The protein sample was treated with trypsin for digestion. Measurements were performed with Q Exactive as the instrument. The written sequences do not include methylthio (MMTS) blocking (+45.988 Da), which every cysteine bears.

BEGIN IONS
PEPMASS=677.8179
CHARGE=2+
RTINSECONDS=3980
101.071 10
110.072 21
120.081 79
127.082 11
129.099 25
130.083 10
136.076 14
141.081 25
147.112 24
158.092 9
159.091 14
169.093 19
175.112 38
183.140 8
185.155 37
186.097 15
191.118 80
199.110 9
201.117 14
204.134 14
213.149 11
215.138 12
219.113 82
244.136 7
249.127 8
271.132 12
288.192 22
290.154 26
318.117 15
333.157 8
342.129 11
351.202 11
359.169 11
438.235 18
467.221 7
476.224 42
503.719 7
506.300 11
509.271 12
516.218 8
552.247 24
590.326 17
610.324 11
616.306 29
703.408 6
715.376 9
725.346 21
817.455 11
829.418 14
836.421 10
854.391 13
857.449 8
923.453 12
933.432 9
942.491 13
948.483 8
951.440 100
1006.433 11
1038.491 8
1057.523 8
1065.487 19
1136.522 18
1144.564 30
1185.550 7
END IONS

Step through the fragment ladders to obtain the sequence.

Precursor record: m/z 677.8179 | charge 2+ | neutral mass 1353.621 Da.

Beginning at water plus a proton (19.018), read the y ions from the C-terminus:
y1 147.112: +128.094 = K
y2 204.134: +57.022 = G
y3 351.202: +147.068 = F
y4 438.235: +87.033 = S
y5 509.271: +71.036 = A
y6 610.324: +101.053 = T
y7 725.346: +115.022 = D
y8 854.391: +129.045 = E
y9 951.440: +97.049 = P
y10 1065.487: +114.047 = N
y11 1136.522: +71.035 = A
Difference between MH+ and the last y ion: 218.11 = possibly A + F

b series, read from the N-terminus, beginning at a proton (1.007):
b2 219.113: +218.106 = possibly A + F
b3 290.154: +71.041 = A

Reading, N- to C-terminus: [218.106 Da]ANPEDTASFGK (unresolved stretches are given as masses).

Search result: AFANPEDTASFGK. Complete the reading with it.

218.106 = AF (calculated 218.106)
Total: 1353.620 Da calculated, 1353.621 Da from the precursor.

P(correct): 0.99
Fragment assignments: immonium F 120.081, y1 147.112, a2 191.118, y2 204.134, b2 219.113, b3 290.154, int(FAN) 333.157, int(PED) 342.129, y3 351.202, y4 438.235, y9-H2O++ 467.221, y9++ 476.224, y5 509.271, y6 610.324, y7 725.346, y8 854.391, y9-H2O 933.432, y9 951.440, y10 1065.487, y11 1136.522